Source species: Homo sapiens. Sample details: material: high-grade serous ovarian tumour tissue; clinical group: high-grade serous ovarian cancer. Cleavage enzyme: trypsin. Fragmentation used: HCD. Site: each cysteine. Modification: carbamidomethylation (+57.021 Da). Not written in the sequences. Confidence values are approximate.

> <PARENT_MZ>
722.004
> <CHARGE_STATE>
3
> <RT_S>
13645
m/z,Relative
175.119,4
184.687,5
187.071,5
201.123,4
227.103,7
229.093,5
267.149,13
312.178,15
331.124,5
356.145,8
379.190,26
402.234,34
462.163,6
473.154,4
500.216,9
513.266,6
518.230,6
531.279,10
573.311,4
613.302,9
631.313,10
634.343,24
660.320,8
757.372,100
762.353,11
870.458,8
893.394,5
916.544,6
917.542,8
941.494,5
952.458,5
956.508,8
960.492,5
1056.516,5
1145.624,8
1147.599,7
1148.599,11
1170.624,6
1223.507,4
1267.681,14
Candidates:
* N(+0.98)GMTLLMMGSADALPEEPSAK, probability 99%
Chemical formula: C90H150N22O33S3; Calculated mass: 2162.9898 Da; Matched intensity: 64%; Bonds covered: 11 of 20; Neutral mass: 2162.990 Da; Order taken from the database: N1-L5, G9-A11, P18-K21
Fragment ions: 187.071 [int AD] | 201.123 [y2-NH3] | 227.103 [int PE] | 331.124 [int GSAD] | 356.145 [int PEE] | 379.190 [y7^2] | 402.234 [y4] | 500.216 [b5-H2O] | 513.266 [y5-H2O] | 518.230 [b5] | 531.279 [y5] | 613.302 [b6-H2O] | 631.313 [b6] | 660.320 [y6] | 757.372 [y7] | 762.353 [b7] | 870.458 [y8] | 893.394 [b8] | 941.494 [y9] | 1056.516 [y10] | 1223.507 [b12]